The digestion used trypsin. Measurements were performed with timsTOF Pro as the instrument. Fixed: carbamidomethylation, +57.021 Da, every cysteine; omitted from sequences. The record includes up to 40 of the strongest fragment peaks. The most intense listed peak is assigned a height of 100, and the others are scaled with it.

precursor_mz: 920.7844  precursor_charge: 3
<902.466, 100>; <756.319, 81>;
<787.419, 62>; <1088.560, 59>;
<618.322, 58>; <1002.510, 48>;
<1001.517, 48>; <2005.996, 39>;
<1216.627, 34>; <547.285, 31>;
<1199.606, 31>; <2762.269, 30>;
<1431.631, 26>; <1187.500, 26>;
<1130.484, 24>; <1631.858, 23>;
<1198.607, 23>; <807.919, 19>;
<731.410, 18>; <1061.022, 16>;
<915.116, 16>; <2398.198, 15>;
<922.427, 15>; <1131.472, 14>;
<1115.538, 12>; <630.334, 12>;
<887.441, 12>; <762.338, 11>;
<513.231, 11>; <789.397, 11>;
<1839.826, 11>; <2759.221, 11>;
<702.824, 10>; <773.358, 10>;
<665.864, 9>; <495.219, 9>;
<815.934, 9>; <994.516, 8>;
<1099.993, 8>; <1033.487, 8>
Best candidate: FTYTQDPNYGPFLQSVNGLAGSQQK, probability 90%
PTMs: none; Elemental formula: C124H182N32O40; Calculated monoisotopic mass: 2759.3191 Da; Precursor error: +4.4 ppm; Share of listed intensity explained: 63%; Backbone bonds with an ion: 11 of 24; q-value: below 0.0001; Protein match: Transcobalamin-like C-terminal domain-containing protein (A0A8D0CWG1); Protein positions: 72-96; Neutral mass: 2759.331 Da
Labelled peaks:
| m/z | ion |
|---|---|
| 547.285 | y5 |
| 618.322 | y6 |
| 731.410 | y7 |
| 902.466 | y9 |
| 1088.560 | y11 |
| 1216.627 | y12 |
| 787.419 | y15(2+) |
| 815.934 | y16(2+) |
| 513.231 | b4 |
| 756.319 | b6 |
| 1130.484 | b9 |
| 1187.500 | b10 |
| 1431.631 | b12 |
| 1198.607 | y12-H2O |
| 1199.606 | y12-NH3 |
| 994.516 | y19-NH3(2+) |
| 1115.538 | y21-H2O(2+) |
| 495.219 | b4-H2O |
| 915.116 | precursor-NH3(3+) |